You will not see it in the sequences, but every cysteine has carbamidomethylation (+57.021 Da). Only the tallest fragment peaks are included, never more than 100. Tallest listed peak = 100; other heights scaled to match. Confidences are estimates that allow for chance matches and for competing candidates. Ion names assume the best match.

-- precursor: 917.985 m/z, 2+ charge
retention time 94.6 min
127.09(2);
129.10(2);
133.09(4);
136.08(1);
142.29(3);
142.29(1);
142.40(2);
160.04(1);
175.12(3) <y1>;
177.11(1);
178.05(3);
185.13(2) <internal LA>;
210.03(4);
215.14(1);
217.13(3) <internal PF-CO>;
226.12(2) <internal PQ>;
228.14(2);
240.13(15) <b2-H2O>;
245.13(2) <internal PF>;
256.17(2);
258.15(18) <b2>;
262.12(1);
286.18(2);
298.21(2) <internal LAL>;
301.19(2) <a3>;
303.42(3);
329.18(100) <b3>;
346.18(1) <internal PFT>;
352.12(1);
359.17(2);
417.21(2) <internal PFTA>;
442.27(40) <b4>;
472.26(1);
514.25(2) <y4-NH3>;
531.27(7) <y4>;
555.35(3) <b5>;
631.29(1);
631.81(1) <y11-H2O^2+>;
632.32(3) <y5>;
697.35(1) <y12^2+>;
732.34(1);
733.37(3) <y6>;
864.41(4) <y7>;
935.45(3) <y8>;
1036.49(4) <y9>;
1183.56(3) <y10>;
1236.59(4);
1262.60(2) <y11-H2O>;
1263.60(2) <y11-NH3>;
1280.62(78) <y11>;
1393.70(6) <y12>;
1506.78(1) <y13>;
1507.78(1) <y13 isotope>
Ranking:
#1 (+43.01)-TLALIPFTAMTTPQMR (strong)
Chemical formula: C81H135N21O23S2
Calculated monoisotopic mass: 1833.9481 Da
Explained intensity: 88%
Bonds covered: 12 of 15
Source protein: Lipoprotein (NITINOP_0116, A0A0S4KRY2)
Residues: 57-72
Organism: Candidatus Nitrospira
Residues whose order the peaks leave open: T1-L2, P13-M15

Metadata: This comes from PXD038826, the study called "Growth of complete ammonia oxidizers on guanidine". Species of origin: Candidatus Nitrospira inopinata. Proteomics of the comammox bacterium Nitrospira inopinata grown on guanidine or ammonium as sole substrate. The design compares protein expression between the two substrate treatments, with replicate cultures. Proteolysis was carried out with trypsin. The spectra come from Q Exactive HF, and fragmentation was by HCD.